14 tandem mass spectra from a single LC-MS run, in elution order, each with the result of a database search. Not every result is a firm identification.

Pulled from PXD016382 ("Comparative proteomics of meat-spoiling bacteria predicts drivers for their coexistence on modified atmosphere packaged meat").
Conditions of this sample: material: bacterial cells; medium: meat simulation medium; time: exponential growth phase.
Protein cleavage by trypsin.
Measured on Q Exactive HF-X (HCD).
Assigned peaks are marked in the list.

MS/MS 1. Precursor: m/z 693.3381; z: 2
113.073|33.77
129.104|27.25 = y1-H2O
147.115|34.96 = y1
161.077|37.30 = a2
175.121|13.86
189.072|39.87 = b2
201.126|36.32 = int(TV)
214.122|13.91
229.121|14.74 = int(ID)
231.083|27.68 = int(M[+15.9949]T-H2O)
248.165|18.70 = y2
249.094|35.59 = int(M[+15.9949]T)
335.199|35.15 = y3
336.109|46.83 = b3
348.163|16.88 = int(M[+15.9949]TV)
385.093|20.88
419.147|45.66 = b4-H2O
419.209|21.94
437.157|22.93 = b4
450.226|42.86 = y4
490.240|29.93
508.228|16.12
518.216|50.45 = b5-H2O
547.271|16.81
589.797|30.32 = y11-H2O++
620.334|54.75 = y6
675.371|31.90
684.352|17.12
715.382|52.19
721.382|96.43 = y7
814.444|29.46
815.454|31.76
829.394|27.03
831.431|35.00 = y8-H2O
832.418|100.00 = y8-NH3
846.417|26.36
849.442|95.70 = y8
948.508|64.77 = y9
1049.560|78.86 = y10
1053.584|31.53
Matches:
  GMM[+15.9949]TVQTGIDSTK selected as M+1, probability 0.98
Molecular formula: C55H97N15O22S2; Backbone bonds with an ion: 10 of 12; Neutral mass: 1384.662 Da (M+1 peak); Stretches of unproven order: G1-M2, G8-I9

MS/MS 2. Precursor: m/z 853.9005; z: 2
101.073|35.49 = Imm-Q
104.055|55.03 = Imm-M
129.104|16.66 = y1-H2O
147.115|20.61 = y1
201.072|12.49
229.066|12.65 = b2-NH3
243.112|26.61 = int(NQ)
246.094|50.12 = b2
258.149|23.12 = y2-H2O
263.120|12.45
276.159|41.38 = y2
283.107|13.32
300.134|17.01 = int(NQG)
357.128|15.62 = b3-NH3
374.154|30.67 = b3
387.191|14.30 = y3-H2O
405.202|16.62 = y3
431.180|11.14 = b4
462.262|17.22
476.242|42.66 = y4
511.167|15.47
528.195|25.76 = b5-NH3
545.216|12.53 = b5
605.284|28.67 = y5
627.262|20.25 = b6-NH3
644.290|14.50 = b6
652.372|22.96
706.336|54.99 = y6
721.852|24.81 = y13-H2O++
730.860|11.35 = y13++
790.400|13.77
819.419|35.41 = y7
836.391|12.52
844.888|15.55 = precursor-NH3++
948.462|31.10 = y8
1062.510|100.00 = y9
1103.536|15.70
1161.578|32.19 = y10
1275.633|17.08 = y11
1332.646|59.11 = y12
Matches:
  MNQGNVNELTEAEEK selected as M+1, probability 0.99
Molecular formula: C68H112N20O29S; Backbone bonds with an ion: 13 of 14; Protein: Uncharacterized protein (MX635_10600, A0AAW8RCK2); Neutral mass: 1705.786 Da (M+1 peak); Stretches of unproven order: M1-N2

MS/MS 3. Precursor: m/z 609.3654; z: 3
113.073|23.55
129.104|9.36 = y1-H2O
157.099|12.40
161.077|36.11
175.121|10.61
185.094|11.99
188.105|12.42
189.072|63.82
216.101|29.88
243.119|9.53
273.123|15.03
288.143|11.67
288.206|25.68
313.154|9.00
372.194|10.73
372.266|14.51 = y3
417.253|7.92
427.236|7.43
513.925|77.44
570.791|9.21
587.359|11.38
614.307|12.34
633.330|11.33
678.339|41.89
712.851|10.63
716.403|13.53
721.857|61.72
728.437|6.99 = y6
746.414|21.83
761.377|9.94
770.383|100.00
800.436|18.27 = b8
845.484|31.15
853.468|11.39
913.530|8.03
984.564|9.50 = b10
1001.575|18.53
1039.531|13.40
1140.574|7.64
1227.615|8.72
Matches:
  RIIDSTGGLALQEVPKK selected as M+1, probability 0.55
Neutral mass: 1825.074 Da (M+1 peak)

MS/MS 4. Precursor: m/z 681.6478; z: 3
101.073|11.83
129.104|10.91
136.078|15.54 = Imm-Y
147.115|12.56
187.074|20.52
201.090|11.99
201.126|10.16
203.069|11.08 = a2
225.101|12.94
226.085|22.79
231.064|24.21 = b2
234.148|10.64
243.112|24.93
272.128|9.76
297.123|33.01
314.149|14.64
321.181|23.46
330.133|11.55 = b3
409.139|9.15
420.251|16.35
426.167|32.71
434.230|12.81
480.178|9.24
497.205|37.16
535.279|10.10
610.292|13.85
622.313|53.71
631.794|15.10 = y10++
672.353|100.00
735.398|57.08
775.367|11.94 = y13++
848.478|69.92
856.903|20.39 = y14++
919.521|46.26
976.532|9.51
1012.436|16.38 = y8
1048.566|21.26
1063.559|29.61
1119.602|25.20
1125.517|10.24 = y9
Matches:
  DDVYTSVHIEEYESEAR selected as M+1, probability 0.90
Molecular formula: C87H128N22O35; Backbone bonds with an ion: 6 of 16; Neutral mass: 2041.922 Da (M+1 peak); Stretches of unproven order: T5-V7, E10-R17

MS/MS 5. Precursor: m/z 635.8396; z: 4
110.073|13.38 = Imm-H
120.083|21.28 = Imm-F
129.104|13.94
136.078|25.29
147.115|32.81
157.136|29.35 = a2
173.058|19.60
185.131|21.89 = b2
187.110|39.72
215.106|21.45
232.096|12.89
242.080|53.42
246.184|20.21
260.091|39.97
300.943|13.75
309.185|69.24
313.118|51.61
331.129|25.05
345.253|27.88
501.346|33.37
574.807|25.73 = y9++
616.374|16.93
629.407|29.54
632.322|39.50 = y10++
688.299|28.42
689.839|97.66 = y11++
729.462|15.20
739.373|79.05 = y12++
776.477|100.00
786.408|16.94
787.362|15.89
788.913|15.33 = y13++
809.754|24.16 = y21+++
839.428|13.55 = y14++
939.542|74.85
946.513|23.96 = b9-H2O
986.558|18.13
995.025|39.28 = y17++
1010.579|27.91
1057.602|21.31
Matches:
  LAETHPTLTVVN[+0.9840]DQFGRPTWTR, probability 0.90
Molecular formula: C113H174N32O35; Backbone bonds with an ion: 9 of 21; Protein: dTDP-4-dehydrorhamnose reductase (rfbD, A0A2R7ZYF1); Neutral mass: 2539.329 Da; Stretches of unproven order: E3-H5, P6-L8, Q14-R22

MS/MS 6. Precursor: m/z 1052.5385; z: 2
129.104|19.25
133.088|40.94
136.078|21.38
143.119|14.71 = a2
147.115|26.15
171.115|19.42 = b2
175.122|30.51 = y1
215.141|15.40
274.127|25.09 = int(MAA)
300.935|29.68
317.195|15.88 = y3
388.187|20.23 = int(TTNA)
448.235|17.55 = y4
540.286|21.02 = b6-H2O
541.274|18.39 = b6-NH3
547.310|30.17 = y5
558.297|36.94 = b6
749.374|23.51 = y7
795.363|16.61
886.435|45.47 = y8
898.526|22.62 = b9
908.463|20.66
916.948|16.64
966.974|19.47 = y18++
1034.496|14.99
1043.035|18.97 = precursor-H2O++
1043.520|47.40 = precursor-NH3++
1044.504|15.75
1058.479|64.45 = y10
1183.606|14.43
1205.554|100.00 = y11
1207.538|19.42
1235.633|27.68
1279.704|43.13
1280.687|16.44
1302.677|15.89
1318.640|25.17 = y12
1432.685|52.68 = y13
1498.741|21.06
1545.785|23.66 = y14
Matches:
  AVTTNALNIFGDHSDVMAAR selected as M+1, probability 0.99
Molecular formula: C89H143N27O30S; Backbone bonds with an ion: 12 of 19; Protein: Pyruvate:ferredoxin (Flavodoxin) oxidoreductase (nifJ, A0AAW8R9F2); Neutral mass: 2103.062 Da (M+1 peak); Stretches of unproven order: A1-V2, T3-A6, G11-D12, S14-D15

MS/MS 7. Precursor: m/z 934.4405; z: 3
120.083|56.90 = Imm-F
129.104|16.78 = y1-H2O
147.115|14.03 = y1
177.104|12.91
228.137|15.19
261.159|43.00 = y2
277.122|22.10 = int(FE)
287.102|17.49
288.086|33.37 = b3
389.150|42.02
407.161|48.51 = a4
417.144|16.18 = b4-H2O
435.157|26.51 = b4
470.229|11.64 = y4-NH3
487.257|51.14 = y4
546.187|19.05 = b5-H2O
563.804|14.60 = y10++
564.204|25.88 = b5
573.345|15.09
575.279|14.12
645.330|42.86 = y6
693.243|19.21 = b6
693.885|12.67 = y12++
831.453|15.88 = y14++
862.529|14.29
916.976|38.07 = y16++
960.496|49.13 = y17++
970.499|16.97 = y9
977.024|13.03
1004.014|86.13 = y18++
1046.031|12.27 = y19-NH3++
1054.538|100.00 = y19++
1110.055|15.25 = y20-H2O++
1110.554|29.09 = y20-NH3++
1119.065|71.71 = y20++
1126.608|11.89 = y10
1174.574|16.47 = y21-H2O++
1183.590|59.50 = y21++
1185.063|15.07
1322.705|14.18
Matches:
  DN[+0.9840]GFEETSSGNFQFIRPLDASPENK selected as M+1, probability 0.90
Molecular formula: C121H178N32O45; Backbone bonds with an ion: 15 of 24; Protein: Cysteine desulfurase (CKN69_11450, A0A2R8A114); Neutral mass: 2800.300 Da (M+1 peak); Stretches of unproven order: D1-G3, G10-N11, F12-Q13, F14-I15, P17-D19, A20-S21, P22-E23

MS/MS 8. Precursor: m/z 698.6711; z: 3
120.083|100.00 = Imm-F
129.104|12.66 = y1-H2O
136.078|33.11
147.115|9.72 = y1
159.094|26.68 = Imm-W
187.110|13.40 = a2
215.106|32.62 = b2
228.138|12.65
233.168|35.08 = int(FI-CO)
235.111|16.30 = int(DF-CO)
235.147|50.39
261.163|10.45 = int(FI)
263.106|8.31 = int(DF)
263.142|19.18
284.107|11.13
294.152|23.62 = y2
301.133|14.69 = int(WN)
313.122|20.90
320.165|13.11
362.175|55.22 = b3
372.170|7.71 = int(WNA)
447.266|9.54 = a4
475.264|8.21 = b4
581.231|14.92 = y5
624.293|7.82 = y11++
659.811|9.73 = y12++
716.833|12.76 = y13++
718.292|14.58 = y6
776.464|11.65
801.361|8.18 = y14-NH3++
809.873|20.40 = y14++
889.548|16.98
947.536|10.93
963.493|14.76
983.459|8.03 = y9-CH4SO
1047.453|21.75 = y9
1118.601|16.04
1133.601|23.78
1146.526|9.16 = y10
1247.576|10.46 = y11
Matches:
  VDFIWNATVSEIHGDDM[+15.9949]K selected as M+1, probability 0.99
Molecular formula: C92H137N23O31S; Backbone bonds with an ion: 12 of 17; Protein: Thioredoxin reductase (trxB, A0A2R7ZY51); Neutral mass: 2092.991 Da (M+1 peak); Stretches of unproven order: V1-D2, S10-I12, G14-D16

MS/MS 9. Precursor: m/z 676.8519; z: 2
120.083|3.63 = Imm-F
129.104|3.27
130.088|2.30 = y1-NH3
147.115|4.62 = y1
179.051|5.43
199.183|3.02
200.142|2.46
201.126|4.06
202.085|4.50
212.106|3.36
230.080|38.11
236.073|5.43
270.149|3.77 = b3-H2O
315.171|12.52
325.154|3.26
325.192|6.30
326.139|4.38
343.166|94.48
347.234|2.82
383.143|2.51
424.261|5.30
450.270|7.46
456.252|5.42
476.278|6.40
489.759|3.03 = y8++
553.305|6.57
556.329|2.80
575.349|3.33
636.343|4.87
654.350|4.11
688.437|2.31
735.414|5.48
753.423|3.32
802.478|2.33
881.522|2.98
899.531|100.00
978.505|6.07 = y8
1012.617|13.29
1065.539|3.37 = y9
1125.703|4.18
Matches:
  SSISPDFDLMIK, probability 0.40
Neutral mass: 1351.689 Da

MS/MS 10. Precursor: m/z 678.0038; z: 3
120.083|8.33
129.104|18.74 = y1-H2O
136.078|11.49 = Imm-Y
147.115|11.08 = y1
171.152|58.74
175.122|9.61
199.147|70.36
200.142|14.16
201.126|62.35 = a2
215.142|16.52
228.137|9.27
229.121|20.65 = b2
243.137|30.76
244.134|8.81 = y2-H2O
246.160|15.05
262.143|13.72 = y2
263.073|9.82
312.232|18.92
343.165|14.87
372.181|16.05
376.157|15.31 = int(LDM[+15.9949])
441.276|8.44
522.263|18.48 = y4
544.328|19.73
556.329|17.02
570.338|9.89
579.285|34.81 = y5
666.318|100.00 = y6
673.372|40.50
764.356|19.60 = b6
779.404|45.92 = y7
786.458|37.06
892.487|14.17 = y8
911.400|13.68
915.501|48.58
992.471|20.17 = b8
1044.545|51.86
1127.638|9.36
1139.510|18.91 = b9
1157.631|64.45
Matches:
  DLDKYELDM[+15.9949]LLSGPYDK selected as M+1, probability 0.99
Molecular formula: C90H139N19O32S; Backbone bonds with an ion: 10 of 16; Protein: Peptide chain release factor 2 (prfB, A0A7Z8G717); Neutral mass: 2030.990 Da (M+1 peak); Stretches of unproven order: D1-L2, D3-E6, L7-D8, P14-Y15

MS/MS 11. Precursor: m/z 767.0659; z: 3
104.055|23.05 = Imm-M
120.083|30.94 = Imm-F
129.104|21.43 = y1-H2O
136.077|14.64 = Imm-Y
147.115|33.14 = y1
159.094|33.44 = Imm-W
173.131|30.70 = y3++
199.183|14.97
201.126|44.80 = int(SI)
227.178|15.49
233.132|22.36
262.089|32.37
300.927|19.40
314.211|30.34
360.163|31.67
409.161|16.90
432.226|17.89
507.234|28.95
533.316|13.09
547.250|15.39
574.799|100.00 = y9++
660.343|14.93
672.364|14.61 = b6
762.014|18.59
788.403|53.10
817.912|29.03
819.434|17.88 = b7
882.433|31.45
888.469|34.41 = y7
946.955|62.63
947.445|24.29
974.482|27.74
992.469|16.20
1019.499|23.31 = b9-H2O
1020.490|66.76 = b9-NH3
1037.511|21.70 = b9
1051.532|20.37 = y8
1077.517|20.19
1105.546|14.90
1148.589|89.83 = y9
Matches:
  TDDKVLFMSIPYDQNWVVK selected as M+1, probability 0.90
Molecular formula: C106H160N24O31S; Backbone bonds with an ion: 8 of 18; Protein: Bacterial membrane protein YfhO (CKN69_00060, A0A7Z8D0X4); Neutral mass: 2298.176 Da (M+1 peak); Stretches of unproven order: T1-L6, M8-S9, D13-W16

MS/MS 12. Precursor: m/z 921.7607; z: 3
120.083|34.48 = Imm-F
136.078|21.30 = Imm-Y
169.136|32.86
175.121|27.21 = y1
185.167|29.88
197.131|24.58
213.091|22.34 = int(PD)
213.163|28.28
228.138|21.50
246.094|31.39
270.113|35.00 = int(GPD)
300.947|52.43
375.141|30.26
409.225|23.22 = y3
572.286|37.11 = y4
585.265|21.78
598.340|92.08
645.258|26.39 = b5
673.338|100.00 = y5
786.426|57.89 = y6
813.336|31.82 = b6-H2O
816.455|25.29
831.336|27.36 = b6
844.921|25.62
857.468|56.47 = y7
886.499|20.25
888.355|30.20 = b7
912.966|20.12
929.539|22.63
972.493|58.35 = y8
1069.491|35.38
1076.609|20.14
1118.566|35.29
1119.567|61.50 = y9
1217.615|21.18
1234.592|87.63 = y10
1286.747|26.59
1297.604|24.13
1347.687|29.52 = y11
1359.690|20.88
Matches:
  M[+15.9949]HMQTWGPDLSDIDFDAITYFSR selected as M+1, probability 0.60
  MHM[+15.9949]QTWGPDLSDIDFDAITYFSR selected as M+1, probability 0.40
The site of the modification is ambiguous.
Protein: Fe-S cluster assembly protein SufB (sufB, A0AAW8RE25); Neutral mass: 2762.260 Da (M+1 peak)

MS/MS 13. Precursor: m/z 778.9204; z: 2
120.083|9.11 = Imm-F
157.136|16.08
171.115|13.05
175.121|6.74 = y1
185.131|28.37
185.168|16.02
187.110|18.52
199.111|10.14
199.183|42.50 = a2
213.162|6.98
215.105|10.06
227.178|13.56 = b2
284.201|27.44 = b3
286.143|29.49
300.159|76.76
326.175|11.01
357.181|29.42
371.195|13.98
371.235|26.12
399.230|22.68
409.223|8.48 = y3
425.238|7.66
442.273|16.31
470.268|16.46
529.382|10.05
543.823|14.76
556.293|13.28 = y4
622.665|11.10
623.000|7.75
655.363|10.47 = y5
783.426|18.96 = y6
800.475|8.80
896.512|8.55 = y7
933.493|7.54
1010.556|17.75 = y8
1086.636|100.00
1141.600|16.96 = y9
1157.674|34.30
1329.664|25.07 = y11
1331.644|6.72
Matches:
  LIGMMNLQVFSFR selected as M+1, probability 0.99
Molecular formula: C71H114N18O17S2; Backbone bonds with an ion: 10 of 12; Protein: ATP-dependent helicase/deoxyribonuclease subunit B (addB, A0AAW8RCI4); Neutral mass: 1555.826 Da (M+1 peak); Stretches of unproven order: S11-F12

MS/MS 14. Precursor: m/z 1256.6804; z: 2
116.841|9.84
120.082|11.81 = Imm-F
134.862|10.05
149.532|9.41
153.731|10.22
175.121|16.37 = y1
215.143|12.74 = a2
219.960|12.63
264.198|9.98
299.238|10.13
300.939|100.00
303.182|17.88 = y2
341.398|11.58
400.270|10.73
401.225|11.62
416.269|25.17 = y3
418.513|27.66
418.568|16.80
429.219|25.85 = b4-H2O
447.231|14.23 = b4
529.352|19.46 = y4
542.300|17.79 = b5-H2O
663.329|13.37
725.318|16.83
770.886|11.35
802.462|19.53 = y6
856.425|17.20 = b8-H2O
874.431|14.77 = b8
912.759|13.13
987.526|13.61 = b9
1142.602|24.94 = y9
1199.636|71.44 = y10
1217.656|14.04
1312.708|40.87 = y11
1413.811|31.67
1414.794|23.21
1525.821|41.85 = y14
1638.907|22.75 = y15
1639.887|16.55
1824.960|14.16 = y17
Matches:
  EIGFLQN[+0.9840]AIGGVLGPQDSWLLQR, probability 0.95
Molecular formula: C114H178N30O34; Backbone bonds with an ion: 12 of 22; Neutral mass: 2511.346 Da; Stretches of unproven order: E1-F4, L5-Q6, N7-A8, G10-V12, P15-D17, S18-W19